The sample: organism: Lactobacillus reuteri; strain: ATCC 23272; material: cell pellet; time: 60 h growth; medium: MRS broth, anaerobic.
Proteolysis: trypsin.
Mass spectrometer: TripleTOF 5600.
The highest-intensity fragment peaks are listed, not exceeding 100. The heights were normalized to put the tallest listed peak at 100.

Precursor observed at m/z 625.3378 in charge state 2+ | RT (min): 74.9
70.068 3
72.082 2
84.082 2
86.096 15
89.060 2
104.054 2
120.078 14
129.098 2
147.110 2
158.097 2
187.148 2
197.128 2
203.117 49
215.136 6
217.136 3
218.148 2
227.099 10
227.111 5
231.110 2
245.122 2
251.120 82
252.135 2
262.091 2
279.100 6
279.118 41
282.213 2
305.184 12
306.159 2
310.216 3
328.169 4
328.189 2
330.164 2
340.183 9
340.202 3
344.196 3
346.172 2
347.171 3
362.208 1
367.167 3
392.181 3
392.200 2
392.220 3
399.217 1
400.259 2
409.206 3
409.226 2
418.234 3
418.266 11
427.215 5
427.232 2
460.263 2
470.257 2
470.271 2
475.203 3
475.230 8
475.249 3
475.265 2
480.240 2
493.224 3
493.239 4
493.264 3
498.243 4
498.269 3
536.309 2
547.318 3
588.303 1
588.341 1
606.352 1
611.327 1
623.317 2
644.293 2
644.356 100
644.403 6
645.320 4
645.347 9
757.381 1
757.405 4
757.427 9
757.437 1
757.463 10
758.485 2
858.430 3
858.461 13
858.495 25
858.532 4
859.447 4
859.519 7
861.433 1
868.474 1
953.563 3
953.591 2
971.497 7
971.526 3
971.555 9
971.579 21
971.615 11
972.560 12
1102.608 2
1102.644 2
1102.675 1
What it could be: {"FMLTIPELSAK": "99%"}
Precursor error: -14.2 ppm
Bonds covered: 10 of 10
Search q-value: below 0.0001
From protein: dextransucrase (Lreu_1346, A5VL73)
Location: 629-639
Protein's organism: Limosilactobacillus reuteri
Observed mass: 1248.661 Da
Stretches of unproven order: none
Identified fragments: 70.07 [Imm-P]; 84.08 [Imm-K-NH3]; 86.10 [Imm-L/I]; 104.05 [Imm-M]; 120.08 [Imm-F]; 147.11 [y1]; 197.13 [internal LT-H2O]; 215.14 [internal LT]; 218.15 [y2]; 227.10 [internal PE]; 251.12 [a2]; 279.12 [b2]; 305.18 [y3]; 330.16 [internal ELS]; 340.18 [internal IPE]; 392.20 [b3]; 400.26 [y4-H2O]; 418.27 [y4]; 427.22 [internal PELS]; 475.23 [b4-H2O]; 493.24 [b4]; 547.32 [y5]; 588.30 [b5-H2O]; 606.35 [b5]; 644.36 [y6]; 757.44 [y7]; 858.50 [y8]; 953.56 [y9-H2O]; 971.58 [y9]; 1102.61 [y10]